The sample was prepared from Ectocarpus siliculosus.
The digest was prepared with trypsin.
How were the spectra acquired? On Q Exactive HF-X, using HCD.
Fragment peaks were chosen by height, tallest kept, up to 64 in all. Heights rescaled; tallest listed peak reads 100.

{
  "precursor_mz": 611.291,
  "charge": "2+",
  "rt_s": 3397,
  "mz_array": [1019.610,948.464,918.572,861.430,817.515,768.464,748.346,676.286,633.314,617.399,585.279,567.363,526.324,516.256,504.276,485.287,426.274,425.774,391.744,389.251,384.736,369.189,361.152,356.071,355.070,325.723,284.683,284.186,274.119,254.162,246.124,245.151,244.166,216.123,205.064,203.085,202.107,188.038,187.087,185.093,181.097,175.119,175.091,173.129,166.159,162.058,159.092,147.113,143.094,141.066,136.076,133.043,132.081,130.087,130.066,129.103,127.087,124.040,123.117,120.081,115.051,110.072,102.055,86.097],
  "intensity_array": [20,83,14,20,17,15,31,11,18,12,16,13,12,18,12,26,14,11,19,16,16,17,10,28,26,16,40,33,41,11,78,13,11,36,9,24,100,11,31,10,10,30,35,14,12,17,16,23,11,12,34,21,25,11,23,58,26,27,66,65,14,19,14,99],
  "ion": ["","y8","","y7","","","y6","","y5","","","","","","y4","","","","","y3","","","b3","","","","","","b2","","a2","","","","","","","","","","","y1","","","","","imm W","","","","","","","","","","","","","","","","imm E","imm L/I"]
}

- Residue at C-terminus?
  Arginine, symbol R.

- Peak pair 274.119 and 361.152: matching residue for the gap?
  A gap of 87.033 fits serine (S), residue mass 87.032.

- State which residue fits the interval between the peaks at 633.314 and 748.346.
  The two peaks differ by 115.032; this matches aspartate (D), residue mass 115.027.

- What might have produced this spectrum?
  1. SWSIDEDTIR	near certain

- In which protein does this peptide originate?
  Protein for assembly of pre-ribosomal particles containing 18S rRNA (Esi_0145_0036, D8LF99), residues 384 to 393.

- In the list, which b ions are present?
  b2 and b3.

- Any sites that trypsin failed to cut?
  None.